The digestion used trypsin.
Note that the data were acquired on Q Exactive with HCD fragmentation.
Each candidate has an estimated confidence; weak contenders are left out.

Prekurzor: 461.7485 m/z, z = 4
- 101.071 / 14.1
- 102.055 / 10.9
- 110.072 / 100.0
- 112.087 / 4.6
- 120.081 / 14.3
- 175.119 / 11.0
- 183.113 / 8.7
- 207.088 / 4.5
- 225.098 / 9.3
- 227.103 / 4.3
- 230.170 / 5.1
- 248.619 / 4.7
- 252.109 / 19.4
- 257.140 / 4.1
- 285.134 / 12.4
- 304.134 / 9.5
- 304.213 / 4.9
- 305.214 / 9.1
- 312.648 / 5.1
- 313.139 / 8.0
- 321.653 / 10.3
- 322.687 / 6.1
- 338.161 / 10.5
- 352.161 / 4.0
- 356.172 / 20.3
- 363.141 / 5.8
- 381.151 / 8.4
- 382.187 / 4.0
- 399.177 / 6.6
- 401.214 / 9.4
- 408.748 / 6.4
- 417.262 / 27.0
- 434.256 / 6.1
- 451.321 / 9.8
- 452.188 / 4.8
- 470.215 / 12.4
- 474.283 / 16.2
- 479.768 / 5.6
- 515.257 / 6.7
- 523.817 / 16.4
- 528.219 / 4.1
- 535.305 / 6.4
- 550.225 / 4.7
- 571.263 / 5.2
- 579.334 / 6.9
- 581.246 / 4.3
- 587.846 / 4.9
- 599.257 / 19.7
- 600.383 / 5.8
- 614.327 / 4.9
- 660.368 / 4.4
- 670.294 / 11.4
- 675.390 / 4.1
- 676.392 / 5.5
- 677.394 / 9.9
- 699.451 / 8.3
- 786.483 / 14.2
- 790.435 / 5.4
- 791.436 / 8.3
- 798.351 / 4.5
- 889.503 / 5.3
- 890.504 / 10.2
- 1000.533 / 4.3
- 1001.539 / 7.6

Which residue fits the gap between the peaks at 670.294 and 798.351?
The spacing comes out at 128.057. That corresponds to glutamine (Q), residue mass 128.059.

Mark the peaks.
110.072 -> imm(H), 417.262 -> y4++, 356.172 -> b3+, 599.257 -> b5+, 252.109 -> internal HN, 523.817 -> y6++, 474.283 -> y5++, 120.081 -> imm(F), 101.071 -> imm(Q), 470.215 -> b4+, 285.134 -> internal FH, 670.294 -> b6+, 102.055 -> imm(E), 338.161 -> b3-H2O+, 451.321 -> y1+, 305.214 -> intact tag, 381.151 -> internal HNE, 579.334 -> y7-NH3++, 399.177 -> internal FHN, 408.748 -> y4-NH3++, 363.141 -> internal HNE-H2O, 571.263 -> a5+, 304.213 -> y2++, 587.846 -> y7++, 452.188 -> internal HNEA, 112.087 -> imm(R-NH3), 798.351 -> b7+, 581.246 -> b5-H2O+, 227.103 -> internal PE, 257.140 -> internal FH-CO, 528.219 -> internal FHNE

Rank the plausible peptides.
AFHNEAQVNPERK(+304.21)
Confidence in the match: 99%
Other contenders: none found

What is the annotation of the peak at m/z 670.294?
The ion observed at m/z 670.294 is b6+. It represents the first 6 residues (AFHNEA), charge 1+.

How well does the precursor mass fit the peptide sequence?
The error is -0.7 ppm relative to the theoretical m/z of 461.7488.

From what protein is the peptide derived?
T-complex protein 1 subunit alpha (TCP1, P17987), residues 469 to 481.

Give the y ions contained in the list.
y1, y2, y4, y5, y6 and y7.